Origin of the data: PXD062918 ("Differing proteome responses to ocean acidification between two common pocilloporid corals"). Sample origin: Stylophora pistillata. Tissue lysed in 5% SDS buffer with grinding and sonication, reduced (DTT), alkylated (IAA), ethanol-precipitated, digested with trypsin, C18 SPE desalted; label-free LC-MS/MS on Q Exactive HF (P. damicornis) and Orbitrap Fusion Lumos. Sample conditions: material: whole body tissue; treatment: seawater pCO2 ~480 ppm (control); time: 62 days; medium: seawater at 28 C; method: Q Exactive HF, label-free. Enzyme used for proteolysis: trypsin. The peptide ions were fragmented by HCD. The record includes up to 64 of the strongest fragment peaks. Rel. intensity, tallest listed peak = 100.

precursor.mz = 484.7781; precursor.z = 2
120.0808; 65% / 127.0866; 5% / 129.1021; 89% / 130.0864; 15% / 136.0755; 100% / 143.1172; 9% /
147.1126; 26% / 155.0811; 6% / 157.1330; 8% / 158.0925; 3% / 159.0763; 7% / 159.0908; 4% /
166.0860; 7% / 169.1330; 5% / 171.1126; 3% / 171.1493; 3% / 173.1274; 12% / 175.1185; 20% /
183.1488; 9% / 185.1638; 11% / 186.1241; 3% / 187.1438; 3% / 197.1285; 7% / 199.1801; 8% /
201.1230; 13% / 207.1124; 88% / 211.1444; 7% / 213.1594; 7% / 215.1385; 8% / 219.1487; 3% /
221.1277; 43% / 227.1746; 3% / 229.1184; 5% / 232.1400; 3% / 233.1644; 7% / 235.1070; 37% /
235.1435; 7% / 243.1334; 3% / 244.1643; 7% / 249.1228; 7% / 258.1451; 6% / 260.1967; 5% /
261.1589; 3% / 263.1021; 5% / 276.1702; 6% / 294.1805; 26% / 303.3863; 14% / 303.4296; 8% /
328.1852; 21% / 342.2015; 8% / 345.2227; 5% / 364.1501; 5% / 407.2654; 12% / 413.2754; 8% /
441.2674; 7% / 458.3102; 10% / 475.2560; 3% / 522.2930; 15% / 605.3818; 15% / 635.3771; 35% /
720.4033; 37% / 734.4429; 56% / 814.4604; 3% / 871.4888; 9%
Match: AYVLDIFK
Reliability: 99%
Elemental formula: C48H73N9O12
Calculated monoisotopic mass: 967.5379 Da
Precursor mass error: +3.9 ppm
Bonds covered: 6 of 7
Protein match: Tyrosine--tRNA ligase, cytoplasmic (YARS, A0A2B4SXR4)
Species: Stylophora pistillata
Ions assigned:
y1	147.1126
y2	294.1805
y3	407.2654
y4	522.2930
y5	635.3771
y6	734.4429
b2	235.1070
y1-H2O	129.1021
y1-NH3	130.0864
y2-H2O	276.1702
a2	207.1124
int VL-CO	185.1638
int LD-CO	201.1230
int VL	213.1594
int LD	229.1184
int IF-CO	233.1644
int IF	261.1589
int VLD	328.1852
int LDI	342.2015
int VLDI	441.2674
Imm-F	120.0808
Imm-Y	136.0755
Another precursor seems to contribute: TFDFILGR [z=2] - y1 175.1185, y2 232.1400, b2 249.1228, y3 345.2227, b3 364.1501, y4 458.3102, y6 720.4033